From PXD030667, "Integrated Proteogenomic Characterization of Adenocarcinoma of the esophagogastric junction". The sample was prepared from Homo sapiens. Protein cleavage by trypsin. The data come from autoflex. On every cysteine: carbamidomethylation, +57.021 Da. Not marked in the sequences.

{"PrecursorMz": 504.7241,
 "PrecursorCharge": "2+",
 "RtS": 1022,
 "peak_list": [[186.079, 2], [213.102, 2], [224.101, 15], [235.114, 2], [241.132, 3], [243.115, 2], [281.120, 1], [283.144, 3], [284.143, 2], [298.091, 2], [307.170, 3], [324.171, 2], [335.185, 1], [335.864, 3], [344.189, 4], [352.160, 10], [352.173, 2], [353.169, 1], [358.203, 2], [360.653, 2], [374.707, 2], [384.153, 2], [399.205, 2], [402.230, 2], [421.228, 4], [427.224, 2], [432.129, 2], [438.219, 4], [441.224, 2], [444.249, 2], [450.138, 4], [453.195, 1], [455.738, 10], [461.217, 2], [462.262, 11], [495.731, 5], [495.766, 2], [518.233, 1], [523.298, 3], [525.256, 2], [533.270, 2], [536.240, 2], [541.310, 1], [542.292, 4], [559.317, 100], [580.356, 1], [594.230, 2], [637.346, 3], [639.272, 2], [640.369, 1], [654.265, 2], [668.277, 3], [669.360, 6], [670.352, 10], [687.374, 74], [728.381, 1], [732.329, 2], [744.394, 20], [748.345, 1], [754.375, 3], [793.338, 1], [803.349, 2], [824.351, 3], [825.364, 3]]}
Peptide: S[+79.9663]PGQPSSLR
Confidence: very high
PTMs: phosphorylation on S1; Elemental formula: C38H66N13O17P; Calculated monoisotopic mass: 1007.4437 Da; Mass error: -10.0 ppm; Measured neutral mass: 1007.434 Da; Residues the ladder does not order: S6-R9
Peak annotations:
- 224.101: b3-98
- 335.185: y6-18^2
- 344.189: y6^2
- 352.160: b4-98
- 358.203: y3-17
- 421.228: y8^2
- 432.129: b4-18
- 444.249: y4-18
- 450.138: b4
- 455.738: p-98^2
- 462.262: y4
- 495.731: p-18^2
- 536.240: b6-98
- 541.310: y5-18
- 542.292: y5-17
- 559.317: y5
- 669.360: y6-18
- 670.352: y6-17
- 687.374: y6
- 744.394: y7